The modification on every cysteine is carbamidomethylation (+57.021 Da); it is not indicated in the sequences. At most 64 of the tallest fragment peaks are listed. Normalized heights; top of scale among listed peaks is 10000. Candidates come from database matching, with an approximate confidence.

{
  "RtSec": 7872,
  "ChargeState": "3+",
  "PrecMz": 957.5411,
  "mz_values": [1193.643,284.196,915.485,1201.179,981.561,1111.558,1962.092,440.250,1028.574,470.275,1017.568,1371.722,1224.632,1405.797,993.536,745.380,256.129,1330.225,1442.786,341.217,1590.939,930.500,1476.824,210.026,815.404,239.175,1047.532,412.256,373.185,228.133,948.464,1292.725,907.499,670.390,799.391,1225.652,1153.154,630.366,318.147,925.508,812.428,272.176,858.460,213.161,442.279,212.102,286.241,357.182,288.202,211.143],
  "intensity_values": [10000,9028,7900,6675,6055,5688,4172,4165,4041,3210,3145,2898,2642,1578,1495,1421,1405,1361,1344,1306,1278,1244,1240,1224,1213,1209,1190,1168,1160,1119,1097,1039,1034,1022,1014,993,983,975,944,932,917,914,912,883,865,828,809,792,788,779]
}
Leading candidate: GILWPSALAPFQIALVPLKYETESVK
ID confidence: strong
Next best: nothing close
Mods: none
Chemical formula: C138H216N30O36
Precursor error: +0.7 ppm
Bond coverage: 7 of 25
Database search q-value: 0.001
Protein's organism: Pseudomonas aeruginosa
Measured neutral mass: 2869.601 Da
Order taken from the database: G1-L3, P5-A9, P10-I13, P17-K26
Matched peaks:
- y10, 1193.643
- y11, 1292.725
- y12, 1405.797
- y13, 1476.824
- y17, 1962.092
- y17^2, 981.561
- y22^2, 1201.179
- b3, 284.196
- b4, 470.275
- a4, 442.279
- PSA internal, 256.129
- PFQ internal, 373.185
- PSALA internal, 440.250
- PFQIAL internal, 670.390

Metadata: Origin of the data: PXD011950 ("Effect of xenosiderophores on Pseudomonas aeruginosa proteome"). Sample: Pseudomonas aeruginosa PAO1. Cleaved with trypsin. What were the spectra measured on? Q Exactive.